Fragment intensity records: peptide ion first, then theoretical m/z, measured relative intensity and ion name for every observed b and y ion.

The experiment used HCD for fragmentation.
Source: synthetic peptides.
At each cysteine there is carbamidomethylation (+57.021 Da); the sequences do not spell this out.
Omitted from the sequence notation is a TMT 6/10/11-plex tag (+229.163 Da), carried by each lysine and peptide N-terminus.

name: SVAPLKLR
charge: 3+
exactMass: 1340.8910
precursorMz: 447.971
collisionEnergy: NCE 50
x: [175.119,288.203,317.202,416.271,428.303,463.821,487.308,527.855,584.361,645.461,697.445,758.545,855.598,926.635]
y: [0.91,0.12,0.97,0.94,0.06,0.02,1.00,0.01,0.06,0.02,0.07,0.02,0.09,0.04]
ion: ["y1","y2","b1","b2","y5^2+","y6^2+","b3","b6^2+","b4","y3","b5","y4","y5","y6"]

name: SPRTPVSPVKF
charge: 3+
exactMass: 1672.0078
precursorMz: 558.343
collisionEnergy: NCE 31
x: [166.086,285.682,317.202,336.206,360.236,403.752,434.266,477.782,501.813,523.344,526.309,552.337,570.356,575.843,622.413,678.914,719.465,806.497,867.525,905.566,954.557,1002.619,1103.666,1150.678]
y: [0.05,0.24,0.09,0.22,0.17,0.07,0.11,0.28,0.05,0.42,0.04,1.00,0.04,0.12,0.15,0.30,0.87,0.63,0.04,0.06,0.09,0.29,0.09,0.06]
ion: ["y1","b3^2+","b1","b4^2+","y4^2+","y5^2+","b6^2+","b7^2+","y7^2+","y2","b8^2+","y8^2+","b3","b9^2+","y3","y10^2+","y4","y5","b6","y6","b7","y7","y8","b9"]

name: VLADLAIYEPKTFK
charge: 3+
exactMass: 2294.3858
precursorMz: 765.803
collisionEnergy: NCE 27
x: [329.239,376.276,442.323,513.360,523.344,539.855,604.376,624.392,628.387,685.908,741.471,742.450,777.968,812.508,834.510,836.508,887.032,892.024,925.592,927.542,960.566,984.085,1078.703,1088.655,1207.745,1217.698]
y: [0.18,0.06,0.09,0.06,0.02,1.00,0.21,0.04,0.20,0.19,0.07,0.13,0.08,0.13,0.19,0.04,0.01,0.04,0.07,0.06,0.02,0.12,0.07,0.03,0.02,0.09]
ion: ["b1","y1","b2","b3","y2","y5^2+","y6^2+","y3","b4","y7^2+","b5","y8^2+","y9^2+","b6","y10^2+","b11^2+","b12^2+","y11^2+","b7","y12^2+","b13^2+","y13^2+","y5","b8","y6","b9"]

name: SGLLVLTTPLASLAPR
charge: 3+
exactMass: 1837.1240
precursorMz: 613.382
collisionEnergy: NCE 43
x: [175.119,272.172,343.209,374.224,456.293,487.308,543.325,600.392,614.362,699.460,727.446,812.544,824.499,913.592,925.547,1026.594,1139.678]
y: [0.05,0.08,0.07,0.08,0.04,0.49,0.12,1.00,0.22,0.58,0.11,0.10,0.49,0.03,0.04,0.07,0.03]
ion: ["y1","y2","y3","b2","y4","b3","y5","b4","y6","b5","y7","b6","y8","b7","y9","y10","y11"]

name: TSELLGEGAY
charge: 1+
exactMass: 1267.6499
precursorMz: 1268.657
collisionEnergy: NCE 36
x: [182.081,331.218,418.250,547.292,660.377,773.461,830.482,959.525,1016.546,1087.583]
y: [0.01,0.12,0.13,1.00,0.62,0.24,0.17,0.12,0.10,0.03]
ion: ["y1","b1","b2","b3","b4","b5","b6","b7","b8","b9"]

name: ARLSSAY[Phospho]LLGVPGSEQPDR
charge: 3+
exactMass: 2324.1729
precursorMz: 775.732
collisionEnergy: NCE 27
x: [175.119,329.216,372.732,387.199,408.250,443.207,492.741,515.257,521.252,529.765,586.307,642.849,671.360,720.894,769.421,788.353,885.406,905.969,969.998,984.474,1041.496,1076.038,1154.580,1341.713,1440.781]
y: [0.06,0.03,0.03,0.05,0.04,0.53,0.03,0.05,0.02,0.19,0.34,0.43,0.87,1.00,0.05,0.07,1.00,0.03,0.04,0.03,0.24,0.03,0.05,0.05,0.14]
ion: ["y1","b4^2+","b5^2+","y3","b6^2+","y8^2+","y9^2+","y4","y10^2+","b7^2+","b8^2+","b9^2+","b10^2+","b11^2+","b12^2+","y7","y8","b15^2+","b16^2+","y9","y10","b18^2+","y11","b10","b11"]

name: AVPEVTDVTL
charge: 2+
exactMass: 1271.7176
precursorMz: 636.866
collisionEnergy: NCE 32
x: [132.102,233.150,301.207,332.218,400.276,626.371,725.440,826.487,941.514,1040.583]
y: [0.05,0.47,0.05,0.01,0.56,1.00,0.38,0.14,0.92,0.18]
ion: ["y1","y2","b1","y3","b2","b4","b5","b6","b7","b8"]